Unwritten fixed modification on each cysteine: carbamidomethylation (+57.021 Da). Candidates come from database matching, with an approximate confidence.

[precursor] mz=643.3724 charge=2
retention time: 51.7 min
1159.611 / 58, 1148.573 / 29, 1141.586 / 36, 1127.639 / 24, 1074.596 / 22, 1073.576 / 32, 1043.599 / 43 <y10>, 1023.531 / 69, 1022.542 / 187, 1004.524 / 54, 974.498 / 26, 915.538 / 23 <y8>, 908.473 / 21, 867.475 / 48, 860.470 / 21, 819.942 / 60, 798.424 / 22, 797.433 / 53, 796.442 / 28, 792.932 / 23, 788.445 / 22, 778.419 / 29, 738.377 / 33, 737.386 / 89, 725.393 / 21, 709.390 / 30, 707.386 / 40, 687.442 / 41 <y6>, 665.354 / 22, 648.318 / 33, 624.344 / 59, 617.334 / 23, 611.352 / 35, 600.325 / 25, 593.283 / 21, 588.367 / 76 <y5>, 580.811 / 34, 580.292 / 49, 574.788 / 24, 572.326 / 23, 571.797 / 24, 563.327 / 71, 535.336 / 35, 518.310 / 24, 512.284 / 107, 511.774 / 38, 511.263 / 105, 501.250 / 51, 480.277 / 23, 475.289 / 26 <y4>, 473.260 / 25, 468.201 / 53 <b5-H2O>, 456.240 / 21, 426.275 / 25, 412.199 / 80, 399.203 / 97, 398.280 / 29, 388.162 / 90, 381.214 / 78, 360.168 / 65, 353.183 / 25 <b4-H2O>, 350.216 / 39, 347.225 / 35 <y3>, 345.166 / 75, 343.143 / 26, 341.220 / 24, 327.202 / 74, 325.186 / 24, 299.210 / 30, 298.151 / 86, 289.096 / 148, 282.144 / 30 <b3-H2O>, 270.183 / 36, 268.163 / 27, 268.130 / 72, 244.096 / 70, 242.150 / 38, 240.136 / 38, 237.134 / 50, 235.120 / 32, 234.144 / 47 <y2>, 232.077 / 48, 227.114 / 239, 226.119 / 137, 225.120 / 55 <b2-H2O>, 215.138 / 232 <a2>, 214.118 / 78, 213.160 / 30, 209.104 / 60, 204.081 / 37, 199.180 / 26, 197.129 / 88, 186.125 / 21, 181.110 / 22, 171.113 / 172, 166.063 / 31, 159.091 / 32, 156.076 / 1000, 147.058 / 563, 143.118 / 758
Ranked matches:
1. EIGADLVLQISK, 90%
Formula: C57H100N14O19
Explained intensity: 9%
Cleavages seen: 7 of 11
Species: Homo sapiens
Residues whose order the peaks leave open: E1-I2, G3-A4, D5-L6, S11-K12

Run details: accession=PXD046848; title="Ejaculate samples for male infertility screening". Sample organism: Homo sapiens. The sample: material: spermatozoa; clinical group: healthy normozoospermic fertile. Peptides were generated by digestion with trypsin. What were the spectra measured on? Q Exactive HF.